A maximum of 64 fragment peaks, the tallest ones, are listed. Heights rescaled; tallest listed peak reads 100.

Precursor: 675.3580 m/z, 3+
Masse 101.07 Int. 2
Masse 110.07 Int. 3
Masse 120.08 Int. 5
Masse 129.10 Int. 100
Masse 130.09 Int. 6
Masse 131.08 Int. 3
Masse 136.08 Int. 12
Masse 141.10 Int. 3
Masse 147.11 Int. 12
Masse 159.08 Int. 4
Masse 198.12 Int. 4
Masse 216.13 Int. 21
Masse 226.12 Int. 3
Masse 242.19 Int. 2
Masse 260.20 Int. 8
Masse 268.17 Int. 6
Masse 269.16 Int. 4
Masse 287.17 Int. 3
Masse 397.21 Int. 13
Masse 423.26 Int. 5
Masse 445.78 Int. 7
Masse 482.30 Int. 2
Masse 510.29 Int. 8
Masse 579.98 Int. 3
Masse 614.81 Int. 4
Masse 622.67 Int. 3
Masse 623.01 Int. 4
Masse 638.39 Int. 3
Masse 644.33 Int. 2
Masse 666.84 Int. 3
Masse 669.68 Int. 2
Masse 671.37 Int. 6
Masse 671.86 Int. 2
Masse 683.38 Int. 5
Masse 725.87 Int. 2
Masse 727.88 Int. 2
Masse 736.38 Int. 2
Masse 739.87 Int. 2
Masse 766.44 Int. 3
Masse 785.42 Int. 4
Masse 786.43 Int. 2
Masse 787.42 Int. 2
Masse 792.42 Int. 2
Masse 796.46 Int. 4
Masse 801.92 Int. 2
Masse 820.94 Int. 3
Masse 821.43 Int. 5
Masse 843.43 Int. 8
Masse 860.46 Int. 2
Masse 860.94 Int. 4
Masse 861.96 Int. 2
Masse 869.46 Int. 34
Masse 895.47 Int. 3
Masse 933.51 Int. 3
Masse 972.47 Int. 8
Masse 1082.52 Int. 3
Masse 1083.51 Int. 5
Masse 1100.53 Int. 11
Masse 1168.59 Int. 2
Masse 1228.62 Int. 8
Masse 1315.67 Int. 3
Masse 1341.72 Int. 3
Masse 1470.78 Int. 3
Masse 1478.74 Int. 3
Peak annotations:
y(1)	147.11
y(2)	260.20
y(3)	423.26
y(5)	671.37
y(7)	843.43
y(8)	972.47
y(9)	1100.53
y(10)	1228.62
y(10)^2+	614.81
y(13)^2+	785.42
y(14)^2+	820.94
y(15)^2+	869.46
y(15)^3+	579.98
y(16)^2+	933.51
y(16)^3+	622.67
b(2)	159.08
b(3)	287.17
b(7)	683.38
b(8)	796.46
b(14)^2+	727.88
y(1)-H2O	129.10
y(1)-NH3	130.09
y(2)-H2O	242.19
y(9)-H2O	1082.52
y(9)-NH3	1083.51
y(15)-H2O^2+	860.46
y(15)-NH3^2+	860.94
b(3)-H2O	269.16
b(15)-H2O^2+	792.42
a(2)	131.08
precursor-NH3^3+	669.68
int(SK-H2O)	198.12
int(SK)	216.13
int(PAV)	268.17
int(PAVE)	397.21
int(PAVEI)	510.29
int(PAVEIK)	638.39
Q immonium	101.07
F immonium	120.08
Y immonium	136.08
y(16)^3+ isotope	623.01
Potential peptides:
1. ASKPAVEIKQEGDTFYIK (0.99)
Mods: none
Calculated monoisotopic mass: 2023.0626 Da
Precursor error: -5.2 ppm
Explained intensity: 85%
Backbone bonds with an ion: 14 of 17
Observed mass: 2023.052 Da
Order taken from the database: A1-S2, V6-E7, G12-D13

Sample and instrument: organism=Homo sapiens. Fragmentation type: HCD.